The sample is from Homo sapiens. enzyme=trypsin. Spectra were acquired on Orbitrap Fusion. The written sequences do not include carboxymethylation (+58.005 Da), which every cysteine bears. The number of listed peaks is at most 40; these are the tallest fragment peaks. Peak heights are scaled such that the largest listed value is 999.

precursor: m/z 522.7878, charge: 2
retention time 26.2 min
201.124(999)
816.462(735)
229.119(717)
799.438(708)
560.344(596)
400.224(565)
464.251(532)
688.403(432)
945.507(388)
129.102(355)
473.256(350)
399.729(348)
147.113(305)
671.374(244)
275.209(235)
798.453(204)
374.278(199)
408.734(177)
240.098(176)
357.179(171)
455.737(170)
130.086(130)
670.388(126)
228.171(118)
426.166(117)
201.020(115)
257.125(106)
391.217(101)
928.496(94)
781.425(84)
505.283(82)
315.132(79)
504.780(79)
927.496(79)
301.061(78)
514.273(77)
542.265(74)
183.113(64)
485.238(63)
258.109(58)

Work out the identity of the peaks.
y1 (147.113); y2 (275.209); y3 (374.278); y5 (560.344); y6 (688.403); y7 (816.462); y7 2+ (408.734); y8 (945.507); y8 2+ (473.256); b2 (229.119); b3 (357.179); b4 (485.238); b5 (542.265); y1-H2O (129.102); y1-NH3 (130.086); y6-H2O (670.388); y6-NH3 (671.374); y7-H2O (798.453); y7-NH3 (799.438); y7-H2O 2+ (399.729); y7-NH3 2+ (400.224); y8-H2O (927.496); y8-H2O 2+ (464.251); a2 (201.124); p-NH3 2+ (514.273); VK internal (228.171); EQ-H2O internal (240.098); QQ internal (257.125); EQ internal (258.109); QGE internal (315.132)

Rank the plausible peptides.
VEQQGEVKK, near certain, 99%

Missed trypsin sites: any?
Yes, 1; the enzyme did not cut after K8.

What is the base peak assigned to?
The peak at m/z 201.124 belongs to a2, i.e. the first 2 residues (VE), charge 1+, minus CO.